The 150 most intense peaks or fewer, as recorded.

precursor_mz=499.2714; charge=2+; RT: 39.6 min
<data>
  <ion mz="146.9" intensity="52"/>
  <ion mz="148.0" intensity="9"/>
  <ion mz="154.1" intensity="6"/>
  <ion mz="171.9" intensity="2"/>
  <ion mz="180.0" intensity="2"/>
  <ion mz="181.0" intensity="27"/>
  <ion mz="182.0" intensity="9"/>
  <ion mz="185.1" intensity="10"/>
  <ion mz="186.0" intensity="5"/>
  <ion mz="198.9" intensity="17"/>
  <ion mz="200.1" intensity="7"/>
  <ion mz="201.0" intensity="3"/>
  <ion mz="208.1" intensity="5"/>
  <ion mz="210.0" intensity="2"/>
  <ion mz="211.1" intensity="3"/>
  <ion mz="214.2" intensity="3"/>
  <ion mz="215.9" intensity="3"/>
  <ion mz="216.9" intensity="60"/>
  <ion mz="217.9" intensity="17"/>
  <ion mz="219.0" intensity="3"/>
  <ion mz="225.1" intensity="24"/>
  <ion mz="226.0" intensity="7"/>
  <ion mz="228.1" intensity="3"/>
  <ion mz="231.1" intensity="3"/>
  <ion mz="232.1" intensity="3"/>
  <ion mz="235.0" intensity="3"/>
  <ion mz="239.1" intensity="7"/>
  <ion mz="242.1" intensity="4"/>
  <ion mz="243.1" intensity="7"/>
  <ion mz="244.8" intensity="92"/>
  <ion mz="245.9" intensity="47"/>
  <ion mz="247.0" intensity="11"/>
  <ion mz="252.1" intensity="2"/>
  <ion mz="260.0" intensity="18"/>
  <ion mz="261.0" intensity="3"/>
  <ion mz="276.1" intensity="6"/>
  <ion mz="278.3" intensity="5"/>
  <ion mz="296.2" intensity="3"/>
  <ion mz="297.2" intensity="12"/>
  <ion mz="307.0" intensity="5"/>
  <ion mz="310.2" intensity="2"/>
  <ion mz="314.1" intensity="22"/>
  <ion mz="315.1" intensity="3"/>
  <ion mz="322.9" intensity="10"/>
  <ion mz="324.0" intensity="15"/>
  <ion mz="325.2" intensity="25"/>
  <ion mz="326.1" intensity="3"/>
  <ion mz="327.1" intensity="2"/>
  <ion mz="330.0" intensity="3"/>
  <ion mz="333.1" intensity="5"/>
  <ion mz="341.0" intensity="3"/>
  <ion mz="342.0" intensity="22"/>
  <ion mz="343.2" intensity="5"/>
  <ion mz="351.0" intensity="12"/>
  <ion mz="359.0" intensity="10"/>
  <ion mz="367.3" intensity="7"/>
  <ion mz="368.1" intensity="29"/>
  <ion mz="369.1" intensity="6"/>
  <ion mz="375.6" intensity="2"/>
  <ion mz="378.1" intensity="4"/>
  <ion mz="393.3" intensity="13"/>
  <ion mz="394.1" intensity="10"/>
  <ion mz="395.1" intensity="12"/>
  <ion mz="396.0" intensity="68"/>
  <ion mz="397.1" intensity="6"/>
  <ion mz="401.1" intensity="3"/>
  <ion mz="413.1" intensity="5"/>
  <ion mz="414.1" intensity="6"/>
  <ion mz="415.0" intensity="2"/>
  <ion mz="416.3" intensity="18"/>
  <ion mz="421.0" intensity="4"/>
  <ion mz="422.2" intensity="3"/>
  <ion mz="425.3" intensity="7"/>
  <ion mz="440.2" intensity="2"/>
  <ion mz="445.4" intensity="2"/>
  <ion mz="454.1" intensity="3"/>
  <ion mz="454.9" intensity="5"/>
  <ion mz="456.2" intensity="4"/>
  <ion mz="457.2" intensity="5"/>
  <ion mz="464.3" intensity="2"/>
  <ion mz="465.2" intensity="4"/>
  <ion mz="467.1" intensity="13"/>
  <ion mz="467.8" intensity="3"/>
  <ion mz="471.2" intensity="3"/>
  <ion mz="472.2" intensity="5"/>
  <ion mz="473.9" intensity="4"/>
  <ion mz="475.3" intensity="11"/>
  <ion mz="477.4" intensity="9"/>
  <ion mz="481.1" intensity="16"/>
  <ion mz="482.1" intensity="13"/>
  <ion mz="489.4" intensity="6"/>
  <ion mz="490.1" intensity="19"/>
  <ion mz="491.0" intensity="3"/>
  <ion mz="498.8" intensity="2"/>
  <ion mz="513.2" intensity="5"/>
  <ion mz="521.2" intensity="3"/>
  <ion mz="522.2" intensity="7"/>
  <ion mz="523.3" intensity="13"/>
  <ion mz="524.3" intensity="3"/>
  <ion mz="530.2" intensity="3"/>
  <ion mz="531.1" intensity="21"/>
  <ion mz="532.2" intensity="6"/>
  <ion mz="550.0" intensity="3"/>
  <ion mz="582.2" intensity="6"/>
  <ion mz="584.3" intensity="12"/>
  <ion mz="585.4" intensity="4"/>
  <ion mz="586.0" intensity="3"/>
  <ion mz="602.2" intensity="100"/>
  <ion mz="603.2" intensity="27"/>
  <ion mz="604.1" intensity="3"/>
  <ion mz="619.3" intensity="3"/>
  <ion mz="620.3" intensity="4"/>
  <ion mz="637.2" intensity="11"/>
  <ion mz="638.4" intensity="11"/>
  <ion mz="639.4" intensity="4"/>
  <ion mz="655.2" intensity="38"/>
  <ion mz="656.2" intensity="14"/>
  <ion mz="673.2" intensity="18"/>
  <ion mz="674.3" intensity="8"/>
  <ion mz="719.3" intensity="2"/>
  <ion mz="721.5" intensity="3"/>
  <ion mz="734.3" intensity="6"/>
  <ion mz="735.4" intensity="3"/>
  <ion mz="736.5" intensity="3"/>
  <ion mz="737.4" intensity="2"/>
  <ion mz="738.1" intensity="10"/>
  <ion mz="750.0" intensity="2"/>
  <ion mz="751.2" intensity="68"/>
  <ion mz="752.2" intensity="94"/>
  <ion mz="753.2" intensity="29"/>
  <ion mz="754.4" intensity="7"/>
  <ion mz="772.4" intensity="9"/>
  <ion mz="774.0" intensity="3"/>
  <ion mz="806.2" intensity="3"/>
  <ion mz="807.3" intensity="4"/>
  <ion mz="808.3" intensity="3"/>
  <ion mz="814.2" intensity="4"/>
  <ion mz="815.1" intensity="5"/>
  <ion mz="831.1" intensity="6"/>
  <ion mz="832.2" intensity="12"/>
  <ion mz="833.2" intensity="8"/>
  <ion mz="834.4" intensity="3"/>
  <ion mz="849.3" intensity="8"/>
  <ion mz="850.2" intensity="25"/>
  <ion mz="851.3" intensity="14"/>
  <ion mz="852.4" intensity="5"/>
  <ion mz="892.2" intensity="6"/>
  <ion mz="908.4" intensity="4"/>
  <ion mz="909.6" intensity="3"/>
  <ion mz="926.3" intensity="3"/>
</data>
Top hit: AGN[-17.0265]VAADGVIK (fair, 70%) / other (speculative, 30%)
Assigned peaks:
y1: 146.9
y2-H2O: 242.1
y2: 260.0
b4-H2O: 307.0
y3: 359.0
a5: 368.1
b5: 396.0
b5 13C: 397.1
y4: 416.3
b6: 467.1
precursor-H2O(2+): 490.1
y5: 531.1
y5 13C: 532.2
b7: 582.2
y6: 602.2
y6 13C: 603.2
y7: 673.2
y7 13C: 674.3
b9: 738.1
y8: 772.4
y10: 926.3

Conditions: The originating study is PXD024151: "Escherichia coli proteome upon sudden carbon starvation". The sample is from Escherichia coli. Recorded for this sample: material: cells. Digested with trypsin. MS/MS on LTQ Orbitrap Elite, fragmentation by CID. Fragment tolerance: 0.5 m/z.